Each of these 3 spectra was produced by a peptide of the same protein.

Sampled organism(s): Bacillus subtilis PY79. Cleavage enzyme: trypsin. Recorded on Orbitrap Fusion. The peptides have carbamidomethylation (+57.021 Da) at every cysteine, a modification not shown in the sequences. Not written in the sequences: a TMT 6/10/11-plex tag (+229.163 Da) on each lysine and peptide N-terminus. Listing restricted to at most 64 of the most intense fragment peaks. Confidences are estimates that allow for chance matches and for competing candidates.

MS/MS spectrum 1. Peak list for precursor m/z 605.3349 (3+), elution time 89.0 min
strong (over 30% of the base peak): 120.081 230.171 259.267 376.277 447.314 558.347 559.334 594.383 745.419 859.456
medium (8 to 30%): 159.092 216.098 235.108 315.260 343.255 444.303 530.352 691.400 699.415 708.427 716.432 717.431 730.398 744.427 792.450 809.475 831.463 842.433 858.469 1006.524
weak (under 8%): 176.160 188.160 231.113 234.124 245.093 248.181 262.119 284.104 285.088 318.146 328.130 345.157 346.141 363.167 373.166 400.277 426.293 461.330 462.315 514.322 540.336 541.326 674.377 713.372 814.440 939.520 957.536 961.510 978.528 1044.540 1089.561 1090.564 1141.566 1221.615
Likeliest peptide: ITNWNFTNFAK
Probability correct: 90%
Annotated peaks: 376.277 y1 | 447.314 y2 | 594.383 y3 | 708.427 y4 | 809.475 y5 | 343.255 b1 | 444.303 b2 | 558.347 b3 | 744.427 b4 | 858.469 b5 | 691.400 y4-NH3 | 792.450 y5-NH3 | 939.520 y6-NH3 | 426.293 b2-H2O | 540.336 b3-H2O | 541.326 b3-NH3 | 1089.561 b7-NH3 | 315.260 a1 | 530.352 a3 | 716.432 a4 | 216.098 int TN | 234.124 int NF-CO | 262.119 int NF | 345.157 int NFT-H2O | 363.167 int NFT | 120.081 F immonium | 159.092 W immonium | 230.171 tag ion

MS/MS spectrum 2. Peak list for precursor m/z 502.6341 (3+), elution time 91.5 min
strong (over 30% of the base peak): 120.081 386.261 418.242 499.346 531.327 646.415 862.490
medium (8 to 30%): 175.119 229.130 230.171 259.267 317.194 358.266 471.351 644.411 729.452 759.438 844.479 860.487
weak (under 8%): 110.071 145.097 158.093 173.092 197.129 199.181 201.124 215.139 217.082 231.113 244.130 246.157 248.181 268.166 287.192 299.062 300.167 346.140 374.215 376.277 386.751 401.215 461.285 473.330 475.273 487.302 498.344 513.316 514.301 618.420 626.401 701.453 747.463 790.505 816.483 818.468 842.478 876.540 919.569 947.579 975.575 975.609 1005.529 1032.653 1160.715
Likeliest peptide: GVIFTDILTAAR
Probability correct: 99%
Annotated peaks: 175.119 y1 | 246.157 y2 | 317.194 y3 | 418.242 y4 | 531.327 y5 | 644.411 y6 | 759.438 y7 | 860.487 y8 | 374.215 y10^3 | 287.192 b1 | 386.261 b2 | 499.346 b3 | 646.415 b4 | 747.463 b5 | 862.490 b6 | 975.575 b7 | 158.093 y1-NH3 | 229.130 y2-NH3 | 300.167 y3-NH3 | 401.215 y4-NH3 | 513.316 y5-H2O | 514.301 y5-NH3 | 626.401 y6-H2O | 842.478 y8-H2O | 729.452 b5-H2O | 844.479 b6-H2O | 358.266 a2 | 471.351 a3 | 618.420 a4 | 947.579 a7 | 145.097 int TA-CO | 173.092 int TA | 197.129 int LT-H2O | 215.139 int LT | 217.082 int TD | 244.130 int TAA | 120.081 F immonium | 230.171 tag ion

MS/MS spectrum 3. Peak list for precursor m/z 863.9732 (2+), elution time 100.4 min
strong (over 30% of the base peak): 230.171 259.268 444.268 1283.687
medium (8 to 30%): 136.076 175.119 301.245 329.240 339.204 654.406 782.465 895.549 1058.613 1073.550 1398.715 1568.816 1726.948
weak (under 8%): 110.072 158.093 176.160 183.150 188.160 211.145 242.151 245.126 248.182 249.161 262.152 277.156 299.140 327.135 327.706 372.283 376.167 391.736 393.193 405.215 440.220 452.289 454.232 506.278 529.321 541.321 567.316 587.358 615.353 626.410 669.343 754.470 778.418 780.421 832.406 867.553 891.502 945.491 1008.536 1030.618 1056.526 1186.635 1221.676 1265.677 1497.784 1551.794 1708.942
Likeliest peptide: VDPIQLYYLMSR
Probability correct: 99%
Annotated peaks: 175.119 y1 | 262.152 y2 | 393.193 y3 | 506.278 y4 | 669.343 y5 | 832.406 y6 | 945.491 y7 | 1073.550 y8 | 1186.635 y9 | 1283.687 y10 | 1398.715 y11 | 329.240 b1 | 444.268 b2 | 541.321 b3 | 654.406 b4 | 782.465 b5 | 895.549 b6 | 1058.613 b7 | 1221.676 b8 | 158.093 y1-NH3 | 245.126 y2-NH3 | 376.167 y3-NH3 | 1056.526 y8-NH3 | 1265.677 y10-H2O | 301.245 a1 | 626.410 a4 | 754.470 a5 | 867.553 a6 | 1030.618 a7 | 1726.948 parent | 183.150 int PI-CO | 211.145 int PI | 242.151 int IQ | 249.161 int LY-CO | 277.156 int LY | 299.140 int YY-CO | 327.135 int YY | 339.204 int PIQ | 405.215 int QLY | 440.220 int LYY | 452.289 int PIQL | 454.232 int DPIQ | 615.353 int PIQLY | 778.418 int PIQLYY | 136.076 Y immonium | 230.171 tag ion

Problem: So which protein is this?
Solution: Iron-sulfur cluster assembly protein SufD (sufD, O32165).

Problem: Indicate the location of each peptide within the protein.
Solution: ITNWNFTNFAK (51-61), GVIFTDILTAAR (113-124), VDPIQLYYLMSR (385-396).

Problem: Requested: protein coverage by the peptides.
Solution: 35/437 residues (8%).